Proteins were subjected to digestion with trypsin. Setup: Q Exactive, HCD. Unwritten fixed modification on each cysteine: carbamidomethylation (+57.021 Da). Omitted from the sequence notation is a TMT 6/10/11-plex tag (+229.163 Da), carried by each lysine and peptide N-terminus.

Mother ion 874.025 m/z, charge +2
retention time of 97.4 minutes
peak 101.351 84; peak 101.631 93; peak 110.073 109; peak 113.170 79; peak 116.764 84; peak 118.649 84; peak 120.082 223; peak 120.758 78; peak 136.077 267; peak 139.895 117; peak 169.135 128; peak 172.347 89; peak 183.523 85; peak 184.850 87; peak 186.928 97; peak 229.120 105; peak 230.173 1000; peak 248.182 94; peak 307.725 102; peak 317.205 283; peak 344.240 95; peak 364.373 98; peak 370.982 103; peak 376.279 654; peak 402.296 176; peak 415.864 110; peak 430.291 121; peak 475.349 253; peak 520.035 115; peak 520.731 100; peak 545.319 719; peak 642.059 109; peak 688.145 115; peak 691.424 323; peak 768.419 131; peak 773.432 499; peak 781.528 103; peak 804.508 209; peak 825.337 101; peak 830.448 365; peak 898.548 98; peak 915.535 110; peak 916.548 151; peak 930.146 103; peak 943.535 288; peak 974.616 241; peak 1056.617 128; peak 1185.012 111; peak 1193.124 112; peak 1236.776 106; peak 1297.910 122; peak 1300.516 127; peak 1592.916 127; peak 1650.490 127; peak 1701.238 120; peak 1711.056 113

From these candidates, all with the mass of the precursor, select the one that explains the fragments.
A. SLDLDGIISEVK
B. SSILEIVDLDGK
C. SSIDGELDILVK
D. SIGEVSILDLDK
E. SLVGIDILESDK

SLDLDGIISEVK, choice A.

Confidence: very strong
Peaks accounted for: 376.279 y1; 475.349 y2; 691.424 y4; 804.508 y5; 974.616 y7; 317.205 b1; 430.291 b2; 545.319 b3; 773.432 b5; 830.448 b6; 943.535 b7; 1056.617 b8; 402.296 a2; 229.120 internal-LD; 230.173 cleaved tag